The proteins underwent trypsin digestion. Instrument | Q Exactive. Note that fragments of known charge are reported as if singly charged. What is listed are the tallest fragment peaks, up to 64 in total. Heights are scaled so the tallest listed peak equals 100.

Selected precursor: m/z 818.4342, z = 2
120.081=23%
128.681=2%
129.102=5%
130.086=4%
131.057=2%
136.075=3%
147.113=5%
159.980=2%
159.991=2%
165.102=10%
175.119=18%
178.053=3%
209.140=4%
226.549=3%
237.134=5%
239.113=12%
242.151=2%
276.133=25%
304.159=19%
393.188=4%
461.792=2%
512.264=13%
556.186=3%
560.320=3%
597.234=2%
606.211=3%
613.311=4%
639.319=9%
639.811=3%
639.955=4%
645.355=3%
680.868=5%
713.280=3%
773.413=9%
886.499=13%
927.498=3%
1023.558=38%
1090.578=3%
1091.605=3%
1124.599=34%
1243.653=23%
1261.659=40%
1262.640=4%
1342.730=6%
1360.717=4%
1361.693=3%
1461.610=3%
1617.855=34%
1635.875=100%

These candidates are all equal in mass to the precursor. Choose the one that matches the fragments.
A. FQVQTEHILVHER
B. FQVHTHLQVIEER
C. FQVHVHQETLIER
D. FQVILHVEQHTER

FQVHTHLQVIEER, option B.

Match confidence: 99%
Assignments: 1261.66 y(10), 1023.56 y(8), 1124.60 y(9), 276.13 b(2), 120.08 immonium F, 1243.65 y(10)-H2O, 304.16 y(2), 175.12 y(1), 512.26 b(4), 886.50 y(7), 239.11 int. HT, 773.41 y(6), 1342.73 y(11)-H2O, 237.13 int. VH, 680.87 y(11)^2+, 209.14 int. VH-CO, 613.31 b(5), 1360.72 y(11), 645.36 y(5), 1090.58 b(9), 242.15 int. LQ